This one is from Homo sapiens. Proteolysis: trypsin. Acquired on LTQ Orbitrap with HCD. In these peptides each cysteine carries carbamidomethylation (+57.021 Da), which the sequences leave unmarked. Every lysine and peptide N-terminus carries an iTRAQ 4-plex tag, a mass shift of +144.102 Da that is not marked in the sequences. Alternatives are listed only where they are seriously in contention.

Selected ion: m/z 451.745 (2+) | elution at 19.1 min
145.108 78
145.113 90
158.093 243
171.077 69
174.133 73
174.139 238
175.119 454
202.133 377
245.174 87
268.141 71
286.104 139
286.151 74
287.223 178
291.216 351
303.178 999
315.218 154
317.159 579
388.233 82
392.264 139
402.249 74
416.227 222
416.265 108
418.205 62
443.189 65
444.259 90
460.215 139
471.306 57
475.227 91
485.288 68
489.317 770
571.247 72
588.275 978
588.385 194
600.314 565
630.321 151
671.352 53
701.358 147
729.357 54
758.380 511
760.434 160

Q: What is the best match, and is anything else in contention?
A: GLP[+15.9949]GDAGR
How sure: 0.90

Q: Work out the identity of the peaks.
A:
| m/z | ion |
|---|---|
| 175.119 | y1+ +R |
| 303.178 | y3+ +AG |
| 418.205 | y4+ +D |
| 475.227 | y5+ +G |
| 588.275 | y6+ +P[+15.9949] |
| 701.358 | y7+ +L |
| 202.133 | b1+ +G |
| 315.218 | b2+ +L |
| 485.288 | b4+ +P[+15.9949]G |
| 600.314 | b5+ +D |
| 671.352 | b6+ +A |
| 158.093 | y1-NH3+ |
| 286.151 | y3-NH3+ |
| 571.247 | y6-NH3+ |
| 287.223 | a2+ |
| 171.077 | int P[+15.9949]G |
| 286.104 | int P[+15.9949]GD |

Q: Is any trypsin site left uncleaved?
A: None.

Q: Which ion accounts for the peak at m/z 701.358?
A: At m/z 701.358 the ion is y7+, which denotes the last 7 residues (LPGDAGR), charge 1+.

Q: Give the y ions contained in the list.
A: y1, y3, y4, y5, y6 and y7.